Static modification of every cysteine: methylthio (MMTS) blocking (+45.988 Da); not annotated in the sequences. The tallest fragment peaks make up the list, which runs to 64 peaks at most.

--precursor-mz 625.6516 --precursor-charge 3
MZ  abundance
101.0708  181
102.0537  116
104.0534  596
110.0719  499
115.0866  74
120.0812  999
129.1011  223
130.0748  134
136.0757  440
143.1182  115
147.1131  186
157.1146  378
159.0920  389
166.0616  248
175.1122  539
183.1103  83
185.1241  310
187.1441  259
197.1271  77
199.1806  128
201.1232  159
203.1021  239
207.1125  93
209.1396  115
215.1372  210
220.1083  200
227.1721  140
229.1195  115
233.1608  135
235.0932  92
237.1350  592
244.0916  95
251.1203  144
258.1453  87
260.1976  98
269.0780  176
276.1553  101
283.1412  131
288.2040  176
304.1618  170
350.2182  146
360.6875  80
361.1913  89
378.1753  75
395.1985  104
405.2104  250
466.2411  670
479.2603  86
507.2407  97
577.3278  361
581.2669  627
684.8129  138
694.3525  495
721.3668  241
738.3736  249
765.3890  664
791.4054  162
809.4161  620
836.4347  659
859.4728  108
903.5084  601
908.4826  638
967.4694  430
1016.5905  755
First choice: SPPGQVTAAVMAAIDAGYR (99%)
Modifications: none
Formula: C81H131N23O26S
Monoisotopic mass: 1873.9356 Da
Share of listed intensity explained: 39%
Bond coverage: 8 of 18
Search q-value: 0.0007
Order not shown by the fragments: S1-A8, A16-R19
Interpreted peaks: 101.07: Imm-Q; 104.05: Imm-M; 136.08: Imm-Y; 244.09: internal DAG; 283.14: internal PGQ; 378.18: y3-NH3; 466.24: y4; 479.26: internal PPGQV; 581.27: y5; 694.35: y6; 738.37: b8; 765.39: y7; 791.41: b9-H2O; 809.42: b9; 836.43: y8; 908.48: b10; 967.47: y9

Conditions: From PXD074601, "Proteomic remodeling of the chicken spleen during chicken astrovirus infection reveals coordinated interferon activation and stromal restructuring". Sampled organism(s): Gallus gallus. Experimental condition: strain: specific-pathogen-free White Leghorn; material: spleen; time: 4 days post-infection. Digestion: trypsin. MS/MS acquired on Q Exactive.